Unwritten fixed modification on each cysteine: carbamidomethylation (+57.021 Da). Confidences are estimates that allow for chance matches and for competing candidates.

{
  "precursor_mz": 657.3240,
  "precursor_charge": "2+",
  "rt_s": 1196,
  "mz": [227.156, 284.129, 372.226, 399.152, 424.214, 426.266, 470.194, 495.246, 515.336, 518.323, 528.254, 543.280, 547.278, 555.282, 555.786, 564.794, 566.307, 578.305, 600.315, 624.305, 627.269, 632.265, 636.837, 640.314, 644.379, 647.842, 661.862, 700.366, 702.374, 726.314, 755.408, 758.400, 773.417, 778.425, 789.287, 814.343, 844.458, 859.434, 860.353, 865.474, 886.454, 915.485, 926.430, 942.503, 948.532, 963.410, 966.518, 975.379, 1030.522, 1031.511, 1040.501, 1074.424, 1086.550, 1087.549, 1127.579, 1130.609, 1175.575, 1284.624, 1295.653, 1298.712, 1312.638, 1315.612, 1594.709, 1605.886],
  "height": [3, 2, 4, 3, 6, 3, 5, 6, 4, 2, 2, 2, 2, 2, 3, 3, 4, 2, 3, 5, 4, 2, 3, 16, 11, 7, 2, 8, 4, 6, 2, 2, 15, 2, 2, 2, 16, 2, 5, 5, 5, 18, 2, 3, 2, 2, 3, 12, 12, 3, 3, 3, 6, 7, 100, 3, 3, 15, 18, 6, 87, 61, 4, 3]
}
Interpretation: DAPDAAEQ[Deamidated]IQVR
Assignment confidence: 0.98
Modified residues: deamidation on Q8; Formula: C54H88N16O22; Mass error: +5.7 ppm; Intensity explained: 34%; Cleavages seen: 7 of 11; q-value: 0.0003; Neutral mass: 1312.633 Da
Peak annotations: 284.129 b3; 399.152 b4; 470.194 b5; 515.336 y4; 555.282 y10-H2O(2+); 555.786 y10-NH3(2+); 644.379 y5; 755.408 y6-H2O; 773.417 y6; 844.458 y7; 915.485 y8; 1030.522 y9; 1127.579 y10

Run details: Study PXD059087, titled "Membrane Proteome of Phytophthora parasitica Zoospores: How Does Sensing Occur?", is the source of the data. Source species: Phytophthora nicotianae. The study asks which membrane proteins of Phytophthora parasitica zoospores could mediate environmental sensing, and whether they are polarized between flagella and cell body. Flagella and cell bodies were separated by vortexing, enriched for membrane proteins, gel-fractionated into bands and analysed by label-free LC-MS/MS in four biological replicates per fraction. Recorded for this sample: material: zoospore flagella membrane fraction; time: zoospore stage; medium: V8 liquid medium, then 2% water agar for 7 days, zoospores released in water; extract: membrane-enriched (Mem-PER), SDS-PAGE gel band in-gel tryptic digest. Digestion enzyme: trypsin. The data come from timsTOF Pro.